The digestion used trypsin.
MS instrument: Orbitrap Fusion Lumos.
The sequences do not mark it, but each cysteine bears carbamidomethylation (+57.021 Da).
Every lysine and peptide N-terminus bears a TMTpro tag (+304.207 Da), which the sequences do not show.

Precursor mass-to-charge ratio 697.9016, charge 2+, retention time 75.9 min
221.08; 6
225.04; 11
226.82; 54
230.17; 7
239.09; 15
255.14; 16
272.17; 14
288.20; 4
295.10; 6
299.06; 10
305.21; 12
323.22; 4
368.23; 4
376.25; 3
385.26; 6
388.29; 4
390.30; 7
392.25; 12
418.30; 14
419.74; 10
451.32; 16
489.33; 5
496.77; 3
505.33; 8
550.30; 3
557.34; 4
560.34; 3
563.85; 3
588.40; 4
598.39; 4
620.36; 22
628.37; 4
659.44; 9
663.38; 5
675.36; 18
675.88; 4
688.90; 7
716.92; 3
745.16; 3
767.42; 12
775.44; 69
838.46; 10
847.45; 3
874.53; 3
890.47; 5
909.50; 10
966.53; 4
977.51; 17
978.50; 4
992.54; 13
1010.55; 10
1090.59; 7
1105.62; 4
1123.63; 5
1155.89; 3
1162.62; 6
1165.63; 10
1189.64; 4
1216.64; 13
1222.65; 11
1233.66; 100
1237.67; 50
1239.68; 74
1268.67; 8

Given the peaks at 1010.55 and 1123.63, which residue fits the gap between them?
The match is leucine or isoleucine (L/I): gap 113.08, residue mass 113.08.

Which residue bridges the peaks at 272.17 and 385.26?
The separation is 113.09, consistent with leucine or isoleucine (L/I) at residue mass 113.08.

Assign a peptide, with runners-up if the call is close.
LSDFAATLPR, 0.99

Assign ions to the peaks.
255.14 [y2-NH3] | 272.17 [y2] | 305.21 [cleaved tag] | 368.23 [y3-NH3] | 385.26 [y3] | 390.30 [a1] | 418.30 [b1] | 505.33 [b2] | 557.34 [y5] | 620.36 [b3] | 628.37 [y6] | 688.90 [prec-H2O++] | 767.42 [b4] | 775.44 [y7] | 838.46 [b5] | 890.47 [y8] | 909.50 [b6] | 977.51 [y9] | 992.54 [b7-H2O] | 1010.55 [b7] | 1105.62 [b8-H2O] | 1123.63 [b8]

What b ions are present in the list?
b1, b2, b3, b4, b5, b6, b7 and b8.

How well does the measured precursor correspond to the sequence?
The theoretical value, m/z 697.9018, yields a relative error of -0.3 ppm.